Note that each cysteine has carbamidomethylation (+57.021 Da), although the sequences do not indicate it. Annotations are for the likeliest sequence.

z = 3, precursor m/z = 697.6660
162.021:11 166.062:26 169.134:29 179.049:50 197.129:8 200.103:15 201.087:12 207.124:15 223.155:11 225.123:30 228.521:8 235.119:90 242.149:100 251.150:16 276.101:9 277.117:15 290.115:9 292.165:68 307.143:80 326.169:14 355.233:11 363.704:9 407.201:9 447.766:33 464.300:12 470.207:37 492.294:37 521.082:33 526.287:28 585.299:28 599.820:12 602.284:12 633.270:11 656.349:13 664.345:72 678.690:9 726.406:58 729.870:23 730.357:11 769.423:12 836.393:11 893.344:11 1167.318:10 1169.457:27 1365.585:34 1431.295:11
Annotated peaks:
y1 179.05
y2 307.14
y3 470.21
y4 633.27
y6 893.34
y8 1169.46
y10 1365.59
b2 242.15
b3 355.23
b4 492.29
b6 726.41
b6++ 363.70
b9++ 526.29
b10++ 599.82
b11++ 664.35
b12++ 729.87
y2-NH3 290.12
b2-NH3 225.12
a4 464.30
int PV-CO 169.13
int PV 197.13
int HP-CO 207.12
int LH-CO 223.16
int HP 235.12
int LH 251.15
int EF 277.12
int YK 292.17
int PVE 326.17
int PVEFE 602.28
Suggested sequence: LQLHPHPVEFEMYYKC (almost certain)
Formula: C97H139N23O25S2; Mass error: +0.4 ppm; Explained intensity: 78%; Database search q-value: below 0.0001; Residues whose order the peaks leave open: L1-Q2, P5-H6, P7-V8

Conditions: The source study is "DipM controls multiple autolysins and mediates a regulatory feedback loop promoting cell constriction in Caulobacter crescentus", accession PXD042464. Biological source: Caulobacter vibrioides. The sample: strain: NA1000 derivative; material: cells; extract: anti-FLAG co-immunoprecipitation after formaldehyde crosslinking. Protein digestion was performed with trypsin. Instrument: Q Exactive Plus, HCD.